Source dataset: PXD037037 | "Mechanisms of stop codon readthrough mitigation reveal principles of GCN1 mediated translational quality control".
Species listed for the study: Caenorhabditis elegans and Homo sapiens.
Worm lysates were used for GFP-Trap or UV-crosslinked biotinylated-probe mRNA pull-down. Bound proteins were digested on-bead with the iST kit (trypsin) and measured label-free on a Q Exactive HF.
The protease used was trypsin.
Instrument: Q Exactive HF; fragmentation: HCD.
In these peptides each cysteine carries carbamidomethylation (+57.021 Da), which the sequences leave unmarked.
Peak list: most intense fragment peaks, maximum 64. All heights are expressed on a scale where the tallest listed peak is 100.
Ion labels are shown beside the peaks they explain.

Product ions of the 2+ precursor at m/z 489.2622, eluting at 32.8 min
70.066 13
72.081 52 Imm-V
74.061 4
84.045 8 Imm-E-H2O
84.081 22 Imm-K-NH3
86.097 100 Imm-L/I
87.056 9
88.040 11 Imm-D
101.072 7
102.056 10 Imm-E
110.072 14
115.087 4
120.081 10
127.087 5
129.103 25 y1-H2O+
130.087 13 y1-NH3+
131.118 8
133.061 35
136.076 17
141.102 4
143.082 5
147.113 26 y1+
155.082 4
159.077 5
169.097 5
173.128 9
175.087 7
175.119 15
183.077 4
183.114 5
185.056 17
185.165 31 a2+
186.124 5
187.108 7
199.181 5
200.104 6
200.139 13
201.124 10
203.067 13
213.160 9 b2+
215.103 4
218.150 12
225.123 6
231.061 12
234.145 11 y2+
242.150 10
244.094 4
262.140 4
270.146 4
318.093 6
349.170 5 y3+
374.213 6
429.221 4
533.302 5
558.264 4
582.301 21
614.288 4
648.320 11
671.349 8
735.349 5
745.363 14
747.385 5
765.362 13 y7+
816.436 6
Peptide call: IVSSIEDSK - firm
Calculated mass: 976.5077 Da
Matched intensity: 44%
Backbone bonds with an ion: 4 of 8
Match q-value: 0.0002
Protein: Uncharacterized protein C06E1.9 (C06E1.9, P34304)
Position in protein: 299-307
Species: Caenorhabditis elegans
Neutral mass: 976.510 Da
Residues the ladder does not order: I1-V2, S3-E6